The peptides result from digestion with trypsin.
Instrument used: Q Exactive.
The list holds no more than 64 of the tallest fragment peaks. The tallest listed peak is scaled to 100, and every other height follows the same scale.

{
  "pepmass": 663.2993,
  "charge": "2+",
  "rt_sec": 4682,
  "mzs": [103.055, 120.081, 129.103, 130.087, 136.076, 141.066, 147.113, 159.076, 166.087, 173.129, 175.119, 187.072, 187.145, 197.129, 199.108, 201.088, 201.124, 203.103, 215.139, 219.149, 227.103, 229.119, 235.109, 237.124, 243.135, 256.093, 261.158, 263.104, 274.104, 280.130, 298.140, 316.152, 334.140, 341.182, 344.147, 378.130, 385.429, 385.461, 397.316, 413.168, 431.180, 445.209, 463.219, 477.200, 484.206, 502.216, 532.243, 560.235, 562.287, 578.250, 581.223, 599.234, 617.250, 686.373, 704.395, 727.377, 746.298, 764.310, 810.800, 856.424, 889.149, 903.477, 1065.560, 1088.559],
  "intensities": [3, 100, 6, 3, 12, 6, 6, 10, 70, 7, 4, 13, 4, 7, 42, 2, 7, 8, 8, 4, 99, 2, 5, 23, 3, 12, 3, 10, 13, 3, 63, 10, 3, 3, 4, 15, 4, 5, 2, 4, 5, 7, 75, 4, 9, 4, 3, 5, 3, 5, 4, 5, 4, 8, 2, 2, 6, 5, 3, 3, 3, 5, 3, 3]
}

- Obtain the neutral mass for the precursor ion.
  From (m/z − 1.00728) × 2 we get 1324.584 Da.

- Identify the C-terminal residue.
  Phenylalanine, F.

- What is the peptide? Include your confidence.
  GESLDDFVPEAF [high]

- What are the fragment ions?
  120.081 -> immonium F | 159.076 -> a2 | 166.087 -> y1 | 173.129 -> int. SL-CO | 187.072 -> b2 | 197.129 -> int. VP | 199.108 -> int. PE-CO | 201.088 -> int. EA | 201.124 -> int. SL | 227.103 -> int. PE | 229.119 -> int. LD | 235.109 -> int. DF-CO | 237.124 -> y2 | 256.093 -> b3-H2O | 263.104 -> int. DF | 274.104 -> b3 | 280.130 -> int. PEA-H2O | 298.140 -> int. PEA | 316.152 -> int. SLD | 344.147 -> int. LDD | 378.130 -> int. DDF | 431.180 -> int. SLDD | 445.209 -> y4-H2O | 463.219 -> y4 | 477.200 -> int. DDFV | 484.206 -> b5-H2O | 502.216 -> b5 | 562.287 -> y5 | 599.234 -> b6-H2O | 746.298 -> b7-H2O | 764.310 -> b7

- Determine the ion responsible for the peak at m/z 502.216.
  m/z 502.216 is labelled b5, which refers to the first 5 residues (GESLD), charge 1+.

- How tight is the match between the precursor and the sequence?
  m/z calculated: 663.2984. Resulting error: +1.3 ppm.

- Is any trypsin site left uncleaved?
  No, none.

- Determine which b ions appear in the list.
  b2, b3, b5 and b7.